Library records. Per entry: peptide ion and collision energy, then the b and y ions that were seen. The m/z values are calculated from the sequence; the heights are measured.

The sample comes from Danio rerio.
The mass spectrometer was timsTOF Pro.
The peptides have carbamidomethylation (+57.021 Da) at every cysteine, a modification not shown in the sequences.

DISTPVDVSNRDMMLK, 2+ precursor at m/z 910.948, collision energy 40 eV
229.118 = 48 b2
260.197 = 59 y2
316.150 = 49 b3
391.237 = 43 y3
417.198 = 78 b4
522.278 = 72 y4
613.319 = 100 b6
637.305 = 59 y5
728.346 = 58 b7
793.406 = 14 y6
827.415 = 13 b8
907.449 = 16 y7
914.447 = 49 b9
994.481 = 16 y8
1093.549 = 68 y9
1208.576 = 13 y10
1299.618 = 13 b12
1404.697 = 35 y12
1561.698 = 72 b14

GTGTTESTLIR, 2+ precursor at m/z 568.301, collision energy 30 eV
288.203 = 24 y2
317.146 = 17 b4
401.287 = 8 y3
502.335 = 21 y4
547.236 = 11 b6
589.367 = 100 y5
718.409 = 34 y6
819.457 = 45 y7
920.505 = 5 y8
977.526 = 20 y9

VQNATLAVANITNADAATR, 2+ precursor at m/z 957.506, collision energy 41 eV
228.134 = 22 b2
276.167 = 56 y2
342.177 = 100 b3
413.214 = 73 b4
418.241 = 66 y4
514.262 = 92 b5
533.268 = 47 y5
604.305 = 26 y6
627.346 = 80 b6
698.383 = 54 b7
718.348 = 69 y7
797.452 = 32 b8
819.396 = 62 y8
868.489 = 53 b9
932.480 = 87 y9
982.532 = 11 b10
1046.522 = 48 y10
1095.616 = 27 b11
1117.560 = 21 y11
1216.628 = 35 y12
1287.665 = 75 y13
1381.743 = 18 b14
1501.797 = 24 y15

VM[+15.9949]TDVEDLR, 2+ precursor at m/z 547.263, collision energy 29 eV
247.111 = 47 b2
288.203 = 38 y2
403.230 = 22 y3
463.186 = 19 b4
532.273 = 100 y4
562.254 = 24 b5
631.341 = 66 y5
746.368 = 66 y6
847.416 = 57 y7
919.408 = 21 b8
994.451 = 32 y8

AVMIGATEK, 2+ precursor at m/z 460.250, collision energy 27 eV
276.155 = 27 y2
302.153 = 29 b3
377.203 = 48 y3
448.240 = 25 y4
472.259 = 18 b5
505.262 = 100 y5
618.346 = 48 y6
749.386 = 26 y7